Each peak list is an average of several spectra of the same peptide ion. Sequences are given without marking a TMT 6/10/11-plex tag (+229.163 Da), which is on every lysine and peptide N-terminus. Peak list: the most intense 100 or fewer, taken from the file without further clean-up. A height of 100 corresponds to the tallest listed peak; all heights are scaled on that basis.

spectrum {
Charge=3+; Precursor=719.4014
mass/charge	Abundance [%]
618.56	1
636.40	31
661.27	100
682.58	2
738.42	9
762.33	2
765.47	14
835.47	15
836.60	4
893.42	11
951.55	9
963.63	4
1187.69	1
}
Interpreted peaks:
y3	636.40
y6	835.47
y8	963.63
b9	951.55
b15++	661.27
b6 or y16++	738.42
y6 M+1	836.60
Peptide: SPPVAGAAAGAGGAGAGALM(ox)K, probability 0.90
Mods: oxidation on M20
Theoretical neutral mass: 2155.1825 Da
Explained intensity: 85%
Bond coverage: 4 of 20

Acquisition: The analysed material came from Zea mays. The spectra were recorded with CID fragmentation. Expect fragment mass errors of up to 0.5 m/z.